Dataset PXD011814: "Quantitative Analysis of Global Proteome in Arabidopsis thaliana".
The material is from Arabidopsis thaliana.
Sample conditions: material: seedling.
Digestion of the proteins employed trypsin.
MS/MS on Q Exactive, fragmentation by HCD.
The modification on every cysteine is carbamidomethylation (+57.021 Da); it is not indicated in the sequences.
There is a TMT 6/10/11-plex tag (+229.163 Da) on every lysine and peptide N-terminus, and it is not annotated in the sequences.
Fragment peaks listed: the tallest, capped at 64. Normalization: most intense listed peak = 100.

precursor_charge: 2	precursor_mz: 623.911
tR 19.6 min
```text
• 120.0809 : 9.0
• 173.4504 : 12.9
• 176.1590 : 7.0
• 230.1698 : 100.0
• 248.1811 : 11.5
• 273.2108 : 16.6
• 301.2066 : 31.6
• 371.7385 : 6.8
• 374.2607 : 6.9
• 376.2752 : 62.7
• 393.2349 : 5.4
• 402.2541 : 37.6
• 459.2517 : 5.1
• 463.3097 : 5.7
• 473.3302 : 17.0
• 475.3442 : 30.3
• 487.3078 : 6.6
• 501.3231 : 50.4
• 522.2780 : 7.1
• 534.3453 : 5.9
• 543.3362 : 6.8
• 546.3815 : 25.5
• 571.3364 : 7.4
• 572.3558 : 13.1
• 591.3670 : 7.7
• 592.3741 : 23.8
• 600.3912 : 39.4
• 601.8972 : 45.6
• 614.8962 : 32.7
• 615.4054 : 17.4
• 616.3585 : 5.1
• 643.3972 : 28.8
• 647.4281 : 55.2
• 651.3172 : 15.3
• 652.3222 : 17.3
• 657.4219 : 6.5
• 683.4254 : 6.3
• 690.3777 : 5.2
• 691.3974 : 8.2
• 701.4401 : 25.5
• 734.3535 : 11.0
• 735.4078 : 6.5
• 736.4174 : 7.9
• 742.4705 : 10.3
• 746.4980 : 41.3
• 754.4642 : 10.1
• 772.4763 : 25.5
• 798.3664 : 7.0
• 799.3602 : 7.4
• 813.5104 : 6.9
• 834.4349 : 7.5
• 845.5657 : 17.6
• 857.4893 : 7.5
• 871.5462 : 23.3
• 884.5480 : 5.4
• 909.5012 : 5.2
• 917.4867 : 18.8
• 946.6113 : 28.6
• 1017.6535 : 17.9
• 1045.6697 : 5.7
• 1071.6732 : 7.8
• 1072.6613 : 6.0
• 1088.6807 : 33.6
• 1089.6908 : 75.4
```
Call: ATVVTAVK
Posterior probability: 0.99
PTMs: only the fixed ones
Elemental formula: C51[13C]8H105N11[15N]2O15
Theoretical neutral mass: 1245.8062 Da
Bond coverage: 7 of 7
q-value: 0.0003
Neutral mass: 1245.807 Da
Ions assigned: {"230.1698": "cleaved tag", "273.2108": "a1", "301.2066": "b1", "374.2607": "a2", "376.2752": "y1", "402.2541": "b2", "473.3302": "a3", "475.3442": "y2", "501.3231": "b3", "546.3815": "y3", "600.3912": "b4", "647.4281": "y4", "683.4254": "b5-H2O", "701.4401": "b5", "746.4980": "y5", "754.4642": "b6-H2O", "772.4763": "b6", "845.5657": "y6", "871.5462": "b7", "946.6113": "y7"}